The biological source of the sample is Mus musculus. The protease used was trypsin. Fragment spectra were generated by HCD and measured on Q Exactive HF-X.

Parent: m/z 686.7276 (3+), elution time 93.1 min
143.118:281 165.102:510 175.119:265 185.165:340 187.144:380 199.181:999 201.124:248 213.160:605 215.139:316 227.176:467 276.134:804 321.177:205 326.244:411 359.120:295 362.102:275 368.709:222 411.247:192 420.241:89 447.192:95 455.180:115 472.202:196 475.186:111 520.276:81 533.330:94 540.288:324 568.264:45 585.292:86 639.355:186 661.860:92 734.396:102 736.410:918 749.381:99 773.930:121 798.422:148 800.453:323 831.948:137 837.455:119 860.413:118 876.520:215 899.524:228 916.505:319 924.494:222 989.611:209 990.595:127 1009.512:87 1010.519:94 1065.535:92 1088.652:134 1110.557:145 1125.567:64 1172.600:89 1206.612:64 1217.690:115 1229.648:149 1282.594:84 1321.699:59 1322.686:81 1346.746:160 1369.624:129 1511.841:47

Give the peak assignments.
y3 +SSK 321.177, y4 +V 420.241, y5 +L 533.330, y8 +NTK 876.520, y9 +L 989.611, y10 +V 1088.652, y11 +E 1217.690, y12 +E 1346.746, y14++ +SL 773.930, y17++ +GLD 916.505, b2 +IL 227.176, a2 199.181

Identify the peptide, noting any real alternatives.
ILGLDSLEEVLNTKLVSSK
Est. probability: 99%
Other candidates: none in contention
Probably co-isolated: FQILNDEIITILDKYLKSGDGESTPVEHVR (5+, m/z 686.76): y1 175.119, b2 276.134, y3 411.247, y4 540.288, y5 639.355, y6 736.410, y7 837.455, b7 860.413, y8 924.494, y10 1110.557, y12 1282.594